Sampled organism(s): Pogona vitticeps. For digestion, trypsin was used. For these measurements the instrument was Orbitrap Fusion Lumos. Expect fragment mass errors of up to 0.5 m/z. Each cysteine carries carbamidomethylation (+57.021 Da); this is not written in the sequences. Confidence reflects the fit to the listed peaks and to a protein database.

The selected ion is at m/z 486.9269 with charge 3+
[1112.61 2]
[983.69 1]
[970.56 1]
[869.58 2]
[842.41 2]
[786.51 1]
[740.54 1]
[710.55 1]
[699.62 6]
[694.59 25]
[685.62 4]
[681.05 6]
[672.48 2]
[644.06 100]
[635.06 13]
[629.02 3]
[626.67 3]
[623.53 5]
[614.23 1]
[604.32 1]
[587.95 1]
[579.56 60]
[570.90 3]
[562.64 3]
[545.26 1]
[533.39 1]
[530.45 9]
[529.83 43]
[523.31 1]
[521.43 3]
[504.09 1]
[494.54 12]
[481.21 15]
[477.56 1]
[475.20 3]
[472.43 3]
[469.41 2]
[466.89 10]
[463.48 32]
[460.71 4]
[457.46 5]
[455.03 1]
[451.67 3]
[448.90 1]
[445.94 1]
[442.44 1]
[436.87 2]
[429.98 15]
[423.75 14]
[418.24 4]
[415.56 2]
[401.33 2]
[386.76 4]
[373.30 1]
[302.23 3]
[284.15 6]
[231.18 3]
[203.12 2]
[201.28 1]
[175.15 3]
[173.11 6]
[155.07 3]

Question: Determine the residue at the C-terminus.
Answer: R = arginine.

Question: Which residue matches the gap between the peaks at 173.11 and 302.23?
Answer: Peak-to-peak difference 129.12; matches glutamate (E), residue mass 129.04.

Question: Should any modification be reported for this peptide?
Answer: No, nothing to report.

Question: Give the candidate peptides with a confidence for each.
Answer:
- ATEVAKGIRDNER (confidence 99%)

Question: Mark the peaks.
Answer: y1 +R at 175.15, y3 +NE at 418.24, y8++ at 494.54, y9++ +A at 529.83, y10++ +V at 579.56, y10+++ at 386.76, y11++ +E at 644.06, y12++ +T at 694.59, b2 +AT at 173.11, b3 +E at 302.23, b4 +V at 401.33, b5 +A at 472.43, y7-NH3 at 842.41, y11-H2O++ at 635.06, y11-H2O+++ at 423.75, b2-H2O at 155.07, b3-H2O at 284.15, y11+++ or y7++ at 429.98, y12+++ or b9++ at 463.48, precursor-H2O+++ at 481.21

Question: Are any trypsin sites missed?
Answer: Yes: after K6 and R9 (2 in all).

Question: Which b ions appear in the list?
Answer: b2, b3, b4 and b5.

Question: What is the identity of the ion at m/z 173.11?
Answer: m/z 173.11 is labelled b2, which refers to the first 2 residues (AT), charge 1+.